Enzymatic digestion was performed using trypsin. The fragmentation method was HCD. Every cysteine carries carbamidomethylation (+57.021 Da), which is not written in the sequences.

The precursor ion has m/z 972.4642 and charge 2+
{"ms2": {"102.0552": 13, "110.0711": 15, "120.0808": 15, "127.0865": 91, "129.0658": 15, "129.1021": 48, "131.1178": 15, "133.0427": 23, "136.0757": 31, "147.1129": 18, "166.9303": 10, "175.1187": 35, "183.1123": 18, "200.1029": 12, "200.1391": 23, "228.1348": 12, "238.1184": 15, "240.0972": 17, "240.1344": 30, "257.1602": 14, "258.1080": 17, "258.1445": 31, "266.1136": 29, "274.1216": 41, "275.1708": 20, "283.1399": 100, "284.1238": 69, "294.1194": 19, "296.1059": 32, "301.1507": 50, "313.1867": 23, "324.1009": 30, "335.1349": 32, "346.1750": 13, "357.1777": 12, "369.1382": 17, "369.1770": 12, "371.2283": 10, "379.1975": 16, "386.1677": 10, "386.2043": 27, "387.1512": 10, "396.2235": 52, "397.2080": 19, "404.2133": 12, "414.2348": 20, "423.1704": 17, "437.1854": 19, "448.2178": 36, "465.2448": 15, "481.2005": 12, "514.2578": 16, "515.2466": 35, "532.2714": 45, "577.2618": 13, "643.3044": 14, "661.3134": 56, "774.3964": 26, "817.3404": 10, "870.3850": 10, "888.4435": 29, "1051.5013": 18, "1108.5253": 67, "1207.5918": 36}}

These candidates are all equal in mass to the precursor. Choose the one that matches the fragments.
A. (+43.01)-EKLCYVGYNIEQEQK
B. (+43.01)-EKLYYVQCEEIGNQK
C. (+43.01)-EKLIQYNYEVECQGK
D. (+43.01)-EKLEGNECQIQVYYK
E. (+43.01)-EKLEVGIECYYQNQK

A fits best. Count of matched b and y ions: 12 for A, 4 for B, 3 for C, 3 for D and 4 for E.

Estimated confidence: confident, 98%
Assigned peaks: y1 = 147.11 | y2 = 275.17 | y3 = 404.21 | y4 = 532.27 | y5 = 661.31 | y6 = 774.40 | y7 = 888.44 | y8 = 1051.50 | y9 = 1108.53 | y10 = 1207.59 | b2 = 301.15 | b3 = 414.23 | y1-H2O = 129.10 | y2-H2O = 257.16 | y2-NH3 = 258.14 | y3-H2O = 386.20 | y4-H2O = 514.26 | y4-NH3 = 515.25 | y5-H2O = 643.30 | b2-H2O = 283.14 | b2-NH3 = 284.12 | b3-H2O = 396.22 | b3-NH3 = 397.21 | int. NI-CO = 200.14 | int. NI = 228.13 | int. EQ-H2O = 240.10 | int. EQ = 258.11 | int. LC = 274.12 | int. CY-CO = 296.11 | int. CY = 324.10 | int. GYN = 335.13 | int. NIE = 357.18 | int. EQE-H2O = 369.14 | int. QEQ = 386.17 | int. EQE = 387.15 | int. CYV = 423.17 | int. LCY = 437.19 | int. GYNI = 448.22 | immonium E = 102.06 | immonium C(cam) = 133.04 | immonium Y = 136.08